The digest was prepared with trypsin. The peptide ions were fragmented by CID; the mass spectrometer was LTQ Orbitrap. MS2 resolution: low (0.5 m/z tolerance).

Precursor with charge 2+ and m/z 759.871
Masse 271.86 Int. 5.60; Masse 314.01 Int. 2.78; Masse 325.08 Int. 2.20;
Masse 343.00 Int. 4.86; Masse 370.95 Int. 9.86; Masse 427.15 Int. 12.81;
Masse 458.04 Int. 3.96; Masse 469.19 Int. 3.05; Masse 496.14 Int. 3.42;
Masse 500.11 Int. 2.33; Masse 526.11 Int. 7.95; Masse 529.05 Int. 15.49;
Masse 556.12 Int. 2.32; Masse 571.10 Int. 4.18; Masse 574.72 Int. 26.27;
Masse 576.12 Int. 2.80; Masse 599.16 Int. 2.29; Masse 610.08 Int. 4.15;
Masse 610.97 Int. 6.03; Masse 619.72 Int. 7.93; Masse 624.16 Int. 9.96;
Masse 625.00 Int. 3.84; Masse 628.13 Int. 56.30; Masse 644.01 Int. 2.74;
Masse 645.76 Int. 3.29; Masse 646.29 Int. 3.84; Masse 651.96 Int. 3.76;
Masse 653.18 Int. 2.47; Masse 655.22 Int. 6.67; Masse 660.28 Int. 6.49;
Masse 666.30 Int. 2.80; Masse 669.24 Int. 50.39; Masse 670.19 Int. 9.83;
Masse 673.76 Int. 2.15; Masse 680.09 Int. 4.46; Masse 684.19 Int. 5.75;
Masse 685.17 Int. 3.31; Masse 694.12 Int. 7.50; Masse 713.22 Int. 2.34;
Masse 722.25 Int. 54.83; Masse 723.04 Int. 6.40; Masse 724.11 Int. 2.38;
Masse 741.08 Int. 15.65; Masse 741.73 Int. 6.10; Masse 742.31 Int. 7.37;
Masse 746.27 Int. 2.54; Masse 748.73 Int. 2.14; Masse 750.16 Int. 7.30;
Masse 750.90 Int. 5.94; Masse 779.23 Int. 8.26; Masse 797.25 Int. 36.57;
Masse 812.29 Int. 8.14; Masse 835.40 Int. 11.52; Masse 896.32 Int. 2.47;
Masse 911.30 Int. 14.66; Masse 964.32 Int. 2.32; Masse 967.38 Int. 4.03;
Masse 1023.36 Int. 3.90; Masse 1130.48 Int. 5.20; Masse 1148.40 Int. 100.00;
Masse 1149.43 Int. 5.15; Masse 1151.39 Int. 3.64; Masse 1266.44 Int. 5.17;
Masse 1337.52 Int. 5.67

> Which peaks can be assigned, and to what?
y4	496.14
y6	722.25
y7	835.40
y8	964.32
y9^2	526.11
y10	1148.40
y10^2	574.72
y11^2	624.16
y12^2	673.76
b3	271.86
b4	370.95
b7	684.19
b8	797.25
b10	1023.36
b11	1151.39
b12	1266.44
b13	1337.52
b13^2	669.24
y10-H2O	1130.48
b7-H2O	666.30
b8-H2O	779.23
a4	343.00
parent-H2O^2	750.90
b7 M+1	685.17
y10 M+1	1149.43

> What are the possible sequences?
GDVVPSEIPEKDAY
P(correct): 0.99

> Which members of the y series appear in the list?
y4, y6, y7, y8, y9, y10, y11 and y12.

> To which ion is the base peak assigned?
Ion: y10. m/z: 1148.40. Corresponds to the last 10 residues (PSEIPEKDAY), charge 1+.